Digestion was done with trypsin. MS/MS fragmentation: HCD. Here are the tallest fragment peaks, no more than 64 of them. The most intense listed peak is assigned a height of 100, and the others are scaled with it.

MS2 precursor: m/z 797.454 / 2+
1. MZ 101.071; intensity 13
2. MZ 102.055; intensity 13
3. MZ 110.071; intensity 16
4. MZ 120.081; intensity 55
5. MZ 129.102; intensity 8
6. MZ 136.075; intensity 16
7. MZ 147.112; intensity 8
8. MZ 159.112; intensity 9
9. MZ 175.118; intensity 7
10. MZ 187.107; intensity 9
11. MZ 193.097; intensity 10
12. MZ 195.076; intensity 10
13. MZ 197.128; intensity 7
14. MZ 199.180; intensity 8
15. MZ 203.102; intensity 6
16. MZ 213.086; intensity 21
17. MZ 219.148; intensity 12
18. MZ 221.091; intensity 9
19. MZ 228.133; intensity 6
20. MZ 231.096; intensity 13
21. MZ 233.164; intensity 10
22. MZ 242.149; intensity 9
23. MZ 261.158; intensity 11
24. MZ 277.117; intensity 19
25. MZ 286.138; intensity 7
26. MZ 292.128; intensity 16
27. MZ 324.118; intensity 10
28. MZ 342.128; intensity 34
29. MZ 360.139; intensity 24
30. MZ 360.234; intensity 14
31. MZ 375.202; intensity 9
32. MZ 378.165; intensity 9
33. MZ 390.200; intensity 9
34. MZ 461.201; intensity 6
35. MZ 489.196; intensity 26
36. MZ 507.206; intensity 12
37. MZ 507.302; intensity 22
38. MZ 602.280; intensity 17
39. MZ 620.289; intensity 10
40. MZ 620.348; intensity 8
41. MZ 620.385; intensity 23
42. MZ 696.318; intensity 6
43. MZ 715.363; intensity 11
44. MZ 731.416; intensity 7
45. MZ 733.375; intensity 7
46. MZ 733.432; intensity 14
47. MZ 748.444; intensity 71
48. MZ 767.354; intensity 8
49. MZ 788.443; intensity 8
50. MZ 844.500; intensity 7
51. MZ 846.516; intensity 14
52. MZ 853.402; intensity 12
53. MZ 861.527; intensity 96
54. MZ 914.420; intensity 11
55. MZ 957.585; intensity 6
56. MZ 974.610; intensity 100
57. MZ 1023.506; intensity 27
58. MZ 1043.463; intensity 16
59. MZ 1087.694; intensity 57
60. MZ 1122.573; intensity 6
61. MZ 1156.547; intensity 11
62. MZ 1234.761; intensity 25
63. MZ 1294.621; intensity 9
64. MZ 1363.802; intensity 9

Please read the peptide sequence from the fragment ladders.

The precursor sits at m/z 797.454 with charge 2+, so the neutral mass is 1592.893 Da.

The y ladder begins at 19.018 (water plus a proton) and is read from the C-terminus:
y1 147.112: +128.094 = K
y3 360.234: +213.122 = tentatively G + R, or N + V, order unknown
y4 507.302: +147.068 = F
y5 620.385: +113.083 = L/I
y6 748.444: +128.059 = Q
y7 861.527: +113.083 = L/I
y8 974.610: +113.083 = L/I
y9 1087.694: +113.084 = L/I
y10 1234.761: +147.067 = F
y11 1363.802: +129.041 = E
From the final y ion to the full peptide (MH+): 230.10 = tentatively E + T, or M + V, order unknown

Take a proton (1.007) as the start and read the b series from the N-terminus:
b2 231.096: +230.089 = tentatively E + T, order unknown
b3 360.139: +129.043 = E
b4 507.206: +147.067 = F
b5 620.289: +113.083 = L/I
b6 733.375: +113.086 = L/I

What the steps support is <gap 230.089>EFLLLQLF<gap 213.122>K; they leave the rest open. Any L could be I.

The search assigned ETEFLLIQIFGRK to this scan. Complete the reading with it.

230.089: ET, 230.090 by calculation
213.122: GR, 213.123 by calculation
Whole peptide: calculated 1592.893 Da, measured 1592.893.

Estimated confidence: firm
Peak labels: {"101.071": "Imm-Q", "102.055": "a1", "120.081": "Imm-F", "129.102": "y1-H2O", "147.112": "y1", "203.102": "a2", "213.086": "b2-H2O", "231.096": "b2", "233.164": "int FL-CO", "242.149": "int IQ", "261.158": "int FL", "277.117": "int EF", "342.128": "b3-H2O", "360.139": "b3", "360.234": "y3", "378.165": "int TEF", "390.200": "int EFL", "489.196": "b4-H2O", "507.206": "b4", "507.302": "y4", "602.280": "b5-H2O", "620.289": "b5", "620.385": "y5", "715.363": "b6-H2O", "731.416": "y6-NH3", "733.375": "b6", "748.444": "y6", "788.443": "p-H2O^2+", "844.500": "y7-NH3", "861.527": "y7", "957.585": "y8-NH3", "974.610": "y8", "1087.694": "y9", "1234.761": "y10", "1363.802": "y11"}